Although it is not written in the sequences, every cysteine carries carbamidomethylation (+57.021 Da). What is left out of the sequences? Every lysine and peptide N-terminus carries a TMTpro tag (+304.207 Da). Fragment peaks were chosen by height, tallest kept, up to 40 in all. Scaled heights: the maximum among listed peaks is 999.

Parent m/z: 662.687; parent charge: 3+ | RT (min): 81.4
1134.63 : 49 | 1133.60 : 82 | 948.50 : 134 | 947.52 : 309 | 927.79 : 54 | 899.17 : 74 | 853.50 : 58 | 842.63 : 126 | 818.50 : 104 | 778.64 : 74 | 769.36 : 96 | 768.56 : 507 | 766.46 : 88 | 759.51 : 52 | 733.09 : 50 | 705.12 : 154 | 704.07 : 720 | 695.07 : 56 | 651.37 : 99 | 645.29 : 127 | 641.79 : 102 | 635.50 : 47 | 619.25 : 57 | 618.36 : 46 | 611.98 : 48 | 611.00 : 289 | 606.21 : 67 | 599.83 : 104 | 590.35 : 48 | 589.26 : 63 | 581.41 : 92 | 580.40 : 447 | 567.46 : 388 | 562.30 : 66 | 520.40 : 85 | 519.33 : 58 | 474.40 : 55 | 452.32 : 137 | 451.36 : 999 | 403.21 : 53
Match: DVWLEWSDAEK (prob. 99%)
Monoisotopic mass: 1985.0391 Da
Backbone bonds with an ion: 9 of 10
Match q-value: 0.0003
Species: Homo sapiens
What each peak is:
451.36	y(1)
452.32	y(1) 13C
474.40	b(5)^2
519.33	b(2)
520.40	y(6)^2
562.30	y(2)-18
567.46	b(6)^2
580.40	y(2)
581.41	y(2) 13C
611.00	b(7)^2
641.79	y(8)^2
651.37	y(3)
695.07	b(9)-18^2
704.07	b(9)^2
759.51	b(10)-18^2
766.46	y(4)
768.56	b(10)^2
818.50	b(4)
853.50	y(5)
947.52	b(5)
948.50	b(5) 13C
1133.60	b(6)
1134.63	b(6) 13C

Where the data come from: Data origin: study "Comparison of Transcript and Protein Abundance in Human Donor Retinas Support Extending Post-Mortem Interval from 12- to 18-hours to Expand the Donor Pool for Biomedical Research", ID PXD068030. Sample species: Homo sapiens. Sample details: material: retina (macular punch inferior to fovea); mixed in multiplex: post-mortem interval 12 h and 18 h, 7 donors; fraction: high pH fraction 26% acetonitrile. Peptides were generated by digestion with trypsin. Spectra were acquired by CID fragmentation; the instrument was Orbitrap Eclipse. Fragment masses are of low resolution, good to about 0.5 m/z.